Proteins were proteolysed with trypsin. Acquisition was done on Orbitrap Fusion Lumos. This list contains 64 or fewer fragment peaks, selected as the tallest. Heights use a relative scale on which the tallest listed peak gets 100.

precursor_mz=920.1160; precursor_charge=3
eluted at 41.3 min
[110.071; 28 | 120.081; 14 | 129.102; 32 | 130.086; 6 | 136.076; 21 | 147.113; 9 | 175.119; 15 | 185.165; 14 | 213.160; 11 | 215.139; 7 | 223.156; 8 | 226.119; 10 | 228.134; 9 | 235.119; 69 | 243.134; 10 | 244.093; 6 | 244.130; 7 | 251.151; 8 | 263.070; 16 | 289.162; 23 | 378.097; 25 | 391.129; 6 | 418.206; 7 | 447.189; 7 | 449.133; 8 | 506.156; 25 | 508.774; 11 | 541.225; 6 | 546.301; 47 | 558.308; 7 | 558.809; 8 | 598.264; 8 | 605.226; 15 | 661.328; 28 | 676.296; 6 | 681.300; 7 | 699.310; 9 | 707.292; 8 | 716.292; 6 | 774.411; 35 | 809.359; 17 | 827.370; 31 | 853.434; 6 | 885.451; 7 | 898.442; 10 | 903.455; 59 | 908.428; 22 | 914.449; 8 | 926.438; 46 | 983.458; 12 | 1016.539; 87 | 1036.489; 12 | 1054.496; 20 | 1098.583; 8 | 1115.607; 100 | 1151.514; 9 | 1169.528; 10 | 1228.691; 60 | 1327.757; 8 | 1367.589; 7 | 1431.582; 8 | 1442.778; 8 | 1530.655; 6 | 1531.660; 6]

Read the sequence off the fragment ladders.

The 3+ precursor at m/z 920.1160 corresponds to a neutral mass of 2757.326 Da.

The y series is read from the C-terminus and starts from water plus a proton (19.018):
y1 175.119: +156.101 = R
y2 289.162: +114.043 = N
y3 418.206: +129.044 = E
y4 546.301: +128.095 = K
y5 661.328: +115.027 = D
y6 774.411: +113.083 = L/I
y7 903.455: +129.044 = E
y8 1016.539: +113.084 = L/I
y9 1115.607: +99.068 = V
y10 1228.691: +113.084 = L/I
y11 1327.757: +99.066 = V
y12 1442.778: +115.021 = D
Gap from the last y ion to MH+: 1315.56 = a stretch of undetermined residues

For the b series, read from the N-terminus and start from a proton (1.007):
b2 235.119: +234.112 = a mass that would fit A + Y, or F + S, or H + P
b? 598.264: +363.145 = a stretch of undetermined residues
b? 699.310: +101.046 = T
b? 827.370: +128.060 = Q
b? 926.438: +99.068 = V
b? 983.458: +57.020 = G
b? 1054.496: +71.038 = A
b? 1169.528: +115.032 = D
b? 1431.582: +262.054 = a mass that would fit D + M(+15.99)
b? 1530.655: +99.073 = V

The complement of y 1442.778 lies 147.03 from b 1169.528: M(+15.99)

Result: (234.112 Da)(363.145 Da)TQVGADM(ox)DVLVLELDKENR, incomplete where a mass is shown. L stands for leucine or isoleucine, which have the same mass.

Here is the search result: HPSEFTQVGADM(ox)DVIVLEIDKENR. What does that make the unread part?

HP weighs 234.112, for the gap of 234.112.
SEF weighs 363.143, for the gap of 363.145.
The peptide's calculated mass is 2757.328 Da.

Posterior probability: 0.99
Fragment ions: 110.071 -> imm(H) | 120.081 -> imm(F) | 175.119 -> y1 | 185.165 -> int. VI-CO | 213.160 -> int. VI | 215.139 -> int. LE-CO | 228.134 -> int. QV | 235.119 -> b2 | 243.134 -> int. LE | 244.093 -> int. EN | 244.130 -> int. DK | 263.070 -> int. DM(ox) | 289.162 -> y2 | 378.097 -> int. DM(ox)D | 391.129 -> int. GADM(ox) | 418.206 -> y3 | 449.133 -> int. ADM(ox)D | 508.774 -> y8 2+ | 546.301 -> y4 | 558.308 -> y9 2+ | 558.809 -> y9 2+ M+1 | 598.264 -> b5 | 661.328 -> y5 | 681.300 -> b6-H2O | 699.310 -> b6 | 707.292 -> b13-H2O 2+ | 716.292 -> b13 2+ | 774.411 -> y6 | 809.359 -> b7-H2O | 827.370 -> b7 | 885.451 -> y7-H2O | 898.442 -> a8 | 903.455 -> y7 | 908.428 -> b8-H2O | 914.449 -> prec-NH3 3+ | 926.438 -> b8 | 983.458 -> b9 | 1016.539 -> y8 | 1036.489 -> b10-H2O | 1054.496 -> b10 | 1098.583 -> y9-NH3 | 1115.607 -> y9 | 1151.514 -> b11-H2O | 1169.528 -> b11 | 1228.691 -> y10 | 1327.757 -> y11 | 1367.589 -> b13-CH4SO | 1431.582 -> b13 | 1442.778 -> y12 | 1530.655 -> b14 | 1531.660 -> b14 M+1